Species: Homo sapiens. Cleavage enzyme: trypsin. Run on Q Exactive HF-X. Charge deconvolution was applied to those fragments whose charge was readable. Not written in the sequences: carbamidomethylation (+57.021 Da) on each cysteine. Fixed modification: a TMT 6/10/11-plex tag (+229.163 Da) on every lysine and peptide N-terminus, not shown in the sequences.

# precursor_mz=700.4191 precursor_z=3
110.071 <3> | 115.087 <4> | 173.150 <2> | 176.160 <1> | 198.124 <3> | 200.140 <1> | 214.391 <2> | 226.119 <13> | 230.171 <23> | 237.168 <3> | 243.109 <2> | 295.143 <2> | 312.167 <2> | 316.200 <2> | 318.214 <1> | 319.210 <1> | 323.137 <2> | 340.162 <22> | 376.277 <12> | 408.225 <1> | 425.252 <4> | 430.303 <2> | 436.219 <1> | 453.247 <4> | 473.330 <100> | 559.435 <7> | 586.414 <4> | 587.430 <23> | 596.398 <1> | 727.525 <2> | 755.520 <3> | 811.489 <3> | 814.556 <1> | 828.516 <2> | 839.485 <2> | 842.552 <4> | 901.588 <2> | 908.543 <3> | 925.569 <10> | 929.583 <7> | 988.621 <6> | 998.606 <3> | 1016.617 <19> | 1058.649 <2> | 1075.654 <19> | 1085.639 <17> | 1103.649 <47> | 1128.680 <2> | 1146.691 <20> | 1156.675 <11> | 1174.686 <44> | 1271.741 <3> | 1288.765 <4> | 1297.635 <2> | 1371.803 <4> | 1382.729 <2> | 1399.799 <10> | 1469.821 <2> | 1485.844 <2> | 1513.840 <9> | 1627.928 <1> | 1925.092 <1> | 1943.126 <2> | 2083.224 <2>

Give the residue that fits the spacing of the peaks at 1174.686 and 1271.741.
For a gap of 97.055, the match is proline (P), with residue mass 97.053.

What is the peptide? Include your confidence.
KPASSSSAPQNIPK, very strong, 99%

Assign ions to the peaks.
198.124  internal PQ-CO
226.119  internal PQ
230.171  tag ion
237.168  y2^2+
243.109  internal QN
340.162  internal PQN
376.277  y1
453.247  internal PQNI
473.330  y2
559.435  a1
586.414  y3
587.430  b1
727.525  a3
755.520  b3
811.489  y5-NH3
814.556  a4
828.516  y5
842.552  b4
901.588  a5
908.543  y6-NH3
925.569  y6
929.583  b5
988.621  a6
998.606  b6-H2O
1016.617  b6
1075.654  a7
1085.639  b7-H2O
1103.649  b7
1146.691  a8
1156.675  b8-H2O
1174.686  b8
1271.741  b9
1371.803  a10
1399.799  b10
1485.844  a11
1513.840  b11

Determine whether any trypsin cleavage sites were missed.
No site was missed.

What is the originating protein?
Enhancer of mRNA-decapping protein 3 (EDC3, Q96F86), residues 106 to 119.

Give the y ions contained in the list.
y1, y2, y3, y5 and y6.